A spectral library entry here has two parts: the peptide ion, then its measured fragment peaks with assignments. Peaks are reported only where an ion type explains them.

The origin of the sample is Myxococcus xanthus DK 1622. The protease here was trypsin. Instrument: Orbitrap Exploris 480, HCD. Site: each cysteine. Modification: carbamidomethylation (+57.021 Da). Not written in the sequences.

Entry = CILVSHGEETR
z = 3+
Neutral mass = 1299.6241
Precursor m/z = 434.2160
|m/z|height|ion|
|:-:|:-:|:-:|
|256.1093|3|b2-H2O|
|259.1416|3|y2-NH3|
|274.1229|21|b2|
|276.1672|27|y2|
|300.1939|4|int. LVS|
|306.1577|3|int. VSH-H2O|
|324.1643|3|int. VSH|
|364.6702|48|y6²⁺|
|375.1932|3|b7-H2O²⁺|
|387.2074|5|b3|
|399.1813|2|y7-H2O²⁺|
|405.2123|3|y3|
|408.1864|78|y7²⁺|
|411.1642|4|int. SHGE|
|428.2144|15|p-H2O³⁺|
|448.7168|5|b8²⁺|
|457.7204|36|y8²⁺|
|505.2526|7|y9-H2O²⁺|
|514.2624|100|y9²⁺|
|534.2570|7|y4|
|570.8062|15|y10²⁺|
|591.2737|71|y5|
|728.3297|16|y6|
|815.3634|52|y7|
|914.4276|10|y8|
Certainty: secure

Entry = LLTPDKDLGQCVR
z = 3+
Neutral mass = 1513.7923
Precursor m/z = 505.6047
|m/z|height|ion|
|:-:|:-:|:-:|
|396.5331|20|y10³⁺|
|434.2224|18|y3|
|488.2620|58|y8²⁺|
|545.7723|14|y9²⁺|
|594.2951|100|y10²⁺|
|619.2949|32|y5|
|644.8194|74|y11²⁺|
|732.3845|35|y6|
|847.4103|30|y7|
|975.5038|14|y8|
|1090.5426|17|y9|
Certainty: secure